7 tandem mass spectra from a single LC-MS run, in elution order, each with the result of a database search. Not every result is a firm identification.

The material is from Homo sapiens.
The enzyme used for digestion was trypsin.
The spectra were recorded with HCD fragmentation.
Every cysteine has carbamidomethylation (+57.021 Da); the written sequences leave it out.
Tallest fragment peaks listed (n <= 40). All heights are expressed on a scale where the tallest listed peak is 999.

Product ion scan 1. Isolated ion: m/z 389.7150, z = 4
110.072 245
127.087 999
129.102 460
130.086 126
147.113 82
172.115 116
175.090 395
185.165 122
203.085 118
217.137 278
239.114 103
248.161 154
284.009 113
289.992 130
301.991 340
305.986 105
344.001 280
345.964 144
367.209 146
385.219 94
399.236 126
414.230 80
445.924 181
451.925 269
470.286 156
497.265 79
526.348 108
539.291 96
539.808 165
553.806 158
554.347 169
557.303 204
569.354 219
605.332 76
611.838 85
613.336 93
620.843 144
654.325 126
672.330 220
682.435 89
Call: AMIVRNAKDTAHTK (confident, 99%)
PTMs: none
Error: +0.5 ppm
Matched intensity: 43%
From protein: Ribosomal protein S6 kinase beta-1 (RPS6KB1, P23443)
Location: 128-141
Fragment matches:
y1 147.113
y2 248.161
y3 385.219
y5 557.303
y6 672.330
y11²⁺ 620.843
y11³⁺ 414.230
y12³⁺ 451.925
b2 203.085
y1-H2O 129.102
y1-NH3 130.086
y3-H2O 367.209
y5-H2O 539.291
y6-H2O 654.325
y11-H2O²⁺ 611.838
a2 175.090
internal-RNAK 470.286
imm(H) 110.072

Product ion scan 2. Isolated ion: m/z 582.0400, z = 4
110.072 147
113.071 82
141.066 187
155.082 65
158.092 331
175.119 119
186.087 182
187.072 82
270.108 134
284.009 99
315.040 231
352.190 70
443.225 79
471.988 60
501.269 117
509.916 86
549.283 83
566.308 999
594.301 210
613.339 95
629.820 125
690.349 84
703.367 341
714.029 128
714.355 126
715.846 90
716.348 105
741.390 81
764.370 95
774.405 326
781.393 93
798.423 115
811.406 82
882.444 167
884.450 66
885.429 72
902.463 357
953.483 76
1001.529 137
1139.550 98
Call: NAASRLGAGPGDAGEVQAHPFFR (fairly confident, 90%)
PTMs: none
Error: -4.4 ppm
Matched intensity: 78%
From protein: Ribosomal protein S6 kinase beta-1 (RPS6KB1, P23443)
Location: 331-353
Fragment matches:
y1 175.119
y4 566.308
y5 703.367
y5²⁺ 352.190
y6 774.405
y7 902.463
y8 1001.529
y8²⁺ 501.269
y10²⁺ 594.301
y11²⁺ 629.820
y13²⁺ 715.846
y14²⁺ 764.370
y14³⁺ 509.916
y20³⁺ 690.349
y21³⁺ 714.029
b2 186.087
b6 613.339
b9 798.423
y4-NH3 549.283
y7-NH3 885.429
y7-NH3²⁺ 443.225
b9-NH3 781.393
a2 158.092
internal-GP 155.082
internal-DA 187.072
internal-PGD 270.108
imm(H) 110.072
y13²⁺ M+1 716.348

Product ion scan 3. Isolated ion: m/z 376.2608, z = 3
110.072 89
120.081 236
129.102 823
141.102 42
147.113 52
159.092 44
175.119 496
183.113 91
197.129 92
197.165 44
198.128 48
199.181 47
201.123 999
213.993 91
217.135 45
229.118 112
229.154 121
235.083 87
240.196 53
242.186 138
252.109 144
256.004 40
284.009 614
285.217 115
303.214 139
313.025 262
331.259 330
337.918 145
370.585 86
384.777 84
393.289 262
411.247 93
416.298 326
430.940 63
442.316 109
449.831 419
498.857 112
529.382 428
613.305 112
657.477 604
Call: DLLKKLLKR (confident, 99%)
PTMs: none
Error: +0.7 ppm
Matched intensity: 51%
From protein: Ribosomal protein S6 kinase beta-1 (RPS6KB1, P23443)
Location: 322-330
Fragment matches:
y1 175.119
y2 303.214
y3 416.298
y4 529.382
y5 657.477
y6²⁺ 393.289
y7²⁺ 449.831
y8³⁺ 337.918
b2 229.118
y6-NH3²⁺ 384.777
a2 201.123
parent-NH3³⁺ 370.585
internal-LK 242.186

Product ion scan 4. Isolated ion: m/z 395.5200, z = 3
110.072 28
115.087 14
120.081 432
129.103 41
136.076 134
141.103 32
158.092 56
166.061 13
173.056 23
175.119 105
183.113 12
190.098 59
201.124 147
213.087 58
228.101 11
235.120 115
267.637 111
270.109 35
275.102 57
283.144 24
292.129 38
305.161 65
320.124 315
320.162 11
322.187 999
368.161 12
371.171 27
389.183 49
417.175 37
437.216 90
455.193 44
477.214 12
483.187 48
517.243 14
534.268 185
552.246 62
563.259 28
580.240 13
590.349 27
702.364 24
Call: DGFYPAPDFR (fairly confident, 90%)
PTMs: none
Error: +7.0 ppm
Matched intensity: 78%
From protein: Ribosomal protein S6 kinase beta-1 (RPS6KB1, P23443)
Location: 8-17
Fragment matches:
y1 175.119
y2 322.187
y3 437.216
y4 534.268
y4²⁺ 267.637
y6 702.364
b2 173.056
b3 320.124
b4 483.187
b5 580.240
y1-NH3 158.092
y2-NH3 305.161
y4-NH3 517.243
a3 292.129
a4 455.193
a5 552.246
internal-PD 213.087
internal-GFY 368.161
imm(F) 120.081
imm(Y) 136.076

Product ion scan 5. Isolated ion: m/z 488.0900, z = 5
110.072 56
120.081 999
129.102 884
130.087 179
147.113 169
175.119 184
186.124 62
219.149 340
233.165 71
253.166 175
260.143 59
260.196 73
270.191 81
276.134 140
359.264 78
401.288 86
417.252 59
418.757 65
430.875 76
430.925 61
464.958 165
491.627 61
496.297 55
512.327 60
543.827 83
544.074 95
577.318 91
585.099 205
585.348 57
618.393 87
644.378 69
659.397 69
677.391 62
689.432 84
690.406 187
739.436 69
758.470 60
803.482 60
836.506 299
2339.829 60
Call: VFQVRKVTGAN[+0.9840]TGKIFAMKVLK (tentative, 55%); or VFQVRKVTGANTGKIFAMKVLK with an M+1 precursor (doubtful, 20%); or VFQ[+0.9840]VRKVTGANTGKIFAMKVLK (doubtful, 15%)
From protein: Ribosomal protein S6 kinase beta-1 (RPS6KB1, P23443)
Location: 105-126
Fragment matches (top candidate):
y1 147.113
y2 260.196
y3 359.264
y5 618.393
y6 689.432
y7 836.506
y7²⁺ 418.757
b6 758.470
b10²⁺ 543.827
y1-H2O 129.102
y1-NH3 130.087
a2 219.149
internal-GK 186.124
internal-MK 260.143
internal-FQ 276.134
internal-QVRK 512.327
imm(F) 120.081

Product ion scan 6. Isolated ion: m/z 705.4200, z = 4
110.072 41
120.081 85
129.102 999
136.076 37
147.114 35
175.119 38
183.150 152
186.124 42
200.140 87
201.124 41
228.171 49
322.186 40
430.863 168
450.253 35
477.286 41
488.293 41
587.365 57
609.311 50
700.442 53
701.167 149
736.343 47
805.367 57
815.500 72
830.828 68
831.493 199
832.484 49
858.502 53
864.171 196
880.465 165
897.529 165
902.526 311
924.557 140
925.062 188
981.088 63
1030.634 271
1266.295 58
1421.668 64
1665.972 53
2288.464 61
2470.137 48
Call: KVTGAN[+0.9840]TGKIFAMKVLKKAMIVRNAK (fairly confident, 90%); or KVTGANTGKIFAMKVLKKAMIVRNAK with an M+1 precursor (doubtful, 5%)
Either deamidation, or the instrument picked a heavier isotope.
PTMs: deamidation on N6
Error: +2.1 ppm
Matched intensity: 67%
From protein: Ribosomal protein S6 kinase beta-1 (RPS6KB1, P23443)
Location: 110-135
Fragment matches (top candidate):
y1 147.114
y4 488.293
y5 587.365
y6 700.442
y7 831.493
y8 902.526
y9 1030.634
y14²⁺ 815.500
y16²⁺ 924.557
y17²⁺ 981.088
y23³⁺ 830.828
y25³⁺ 897.529
b2 228.171
y1-H2O 129.102
y2-H2O 200.140
y2-NH3 201.124
parent-NH3⁴⁺ 701.167
imm(F) 120.081
y16²⁺ M+1 925.062

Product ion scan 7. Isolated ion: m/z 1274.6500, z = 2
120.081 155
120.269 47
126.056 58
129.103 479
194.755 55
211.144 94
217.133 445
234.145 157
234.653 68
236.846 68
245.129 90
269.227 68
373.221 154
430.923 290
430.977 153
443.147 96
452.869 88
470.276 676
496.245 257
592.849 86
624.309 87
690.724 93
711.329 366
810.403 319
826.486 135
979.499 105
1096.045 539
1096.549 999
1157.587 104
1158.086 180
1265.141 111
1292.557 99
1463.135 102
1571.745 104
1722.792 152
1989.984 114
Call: KVEPPFKPLLQ[+0.9840]SEEDVSQFDSK (fairly confident, 90%)
PTMs: deamidation on Q11
Error: +4.3 ppm
Matched intensity: 64%
From protein: Ribosomal protein S6 kinase beta-1 (RPS6KB1, P23443)
Location: 364-385
Fragment matches:
y2 234.145
y4 496.245
y5 624.309
y6 711.329
y7 810.403
y15 1722.792
y19²⁺ 1096.549
b7 826.486
b20²⁺ 1158.086
y1-H2O 129.103
b2-NH3 211.144
internal-PF-CO 217.133
internal-PF 245.129
internal-PPFK 470.276
imm(F) 120.081